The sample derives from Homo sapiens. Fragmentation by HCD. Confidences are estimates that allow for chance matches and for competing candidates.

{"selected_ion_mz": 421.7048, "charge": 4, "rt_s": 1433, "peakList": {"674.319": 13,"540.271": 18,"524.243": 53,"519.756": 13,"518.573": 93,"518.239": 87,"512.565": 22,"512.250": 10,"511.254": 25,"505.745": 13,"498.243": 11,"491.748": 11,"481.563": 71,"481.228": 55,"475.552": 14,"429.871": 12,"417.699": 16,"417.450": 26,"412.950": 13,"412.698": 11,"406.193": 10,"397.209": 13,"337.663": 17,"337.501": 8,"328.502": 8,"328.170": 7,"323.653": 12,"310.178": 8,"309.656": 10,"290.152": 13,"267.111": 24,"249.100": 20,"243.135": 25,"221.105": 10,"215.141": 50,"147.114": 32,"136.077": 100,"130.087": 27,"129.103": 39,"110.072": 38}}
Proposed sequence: IEHEHLNHYNSYK
ID confidence: 0.99
Alternative assignments: none found
Modified residues: none
Molecular formula: C75H106N22O23
Theoretical neutral mass: 1682.7801 Da
Precursor mass error: +5.9 ppm
Explained intensity: 68%
Bond coverage: 9 of 12
From protein: Leucine-rich repeat-containing protein 4C (LRRC4C, Q9HCJ2)
Protein's organism: Homo sapiens
Neutral mass: 1682.790 Da
Order not shown by the fragments: H3-H5, L6-N7
Peak identities: Imm-H = 110.072; y1-H2O = 129.103; y1-NH3 = 130.087; Imm-Y = 136.077; y1 = 147.114; a2 = 215.141; b2 = 243.135; int. EH-H2O = 249.100; int. EH = 267.111; y2 = 310.178; b5(2+) = 323.653; b8(3+) = 337.501; y5(2+) = 337.663; y3 = 397.209; y6(2+) = 406.193; p-NH3(4+) = 417.450; p-NH3(4+)+i = 417.699; b10(3+) = 429.871; y11(3+) = 481.228; y11(3+)+i = 481.563; b8(2+) = 505.745; y4 = 511.254; y8(2+) = 519.756; y12(3+) = 524.243; y5 = 674.319